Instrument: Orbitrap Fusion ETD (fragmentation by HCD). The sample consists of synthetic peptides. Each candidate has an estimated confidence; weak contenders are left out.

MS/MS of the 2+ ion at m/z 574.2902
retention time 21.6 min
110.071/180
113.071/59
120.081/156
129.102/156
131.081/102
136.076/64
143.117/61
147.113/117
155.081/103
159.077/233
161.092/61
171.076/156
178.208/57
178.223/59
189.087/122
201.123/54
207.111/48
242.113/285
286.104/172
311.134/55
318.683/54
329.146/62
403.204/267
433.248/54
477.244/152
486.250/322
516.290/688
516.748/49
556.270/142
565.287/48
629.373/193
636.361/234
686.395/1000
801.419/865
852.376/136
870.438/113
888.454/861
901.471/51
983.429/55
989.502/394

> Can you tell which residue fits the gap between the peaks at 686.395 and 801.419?
Observed difference: 115.024. Matching residue: aspartate (D). Residue mass: 115.027.

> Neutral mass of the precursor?
The value is 1146.566 Da, the product of (m/z − 1.00728) and 2.

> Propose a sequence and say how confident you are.
ASTSDGILRGNG
Posterior probability: 99%

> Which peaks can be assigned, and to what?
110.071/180 n/a
113.071/59 n/a
120.081/156 n/a
129.102/156 n/a
131.081/102 a2
136.076/64 n/a
143.117/61 n/a
147.113/117 n/a
155.081/103 n/a
159.077/233 b2
161.092/61 int ST-CO
171.076/156 int ST-H2O
178.208/57 n/a
178.223/59 n/a
189.087/122 int ST
201.123/54 n/a
207.111/48 n/a
242.113/285 b3-H2O
286.104/172 n/a
311.134/55 n/a
318.683/54 n/a
329.146/62 b4-H2O
403.204/267 y4
433.248/54 n/a
477.244/152 n/a
486.250/322 y10-H2O^2
516.290/688 y5
516.748/49 n/a
556.270/142 n/a
565.287/48 p-H2O^2
629.373/193 y6
636.361/234 n/a
686.395/1000 y7
801.419/865 y8
852.376/136 n/a
870.438/113 y9-H2O
888.454/861 y9
901.471/51 b9
983.429/55 n/a
989.502/394 y10

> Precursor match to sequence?
Expected m/z 574.2887; deviation +2.6 ppm.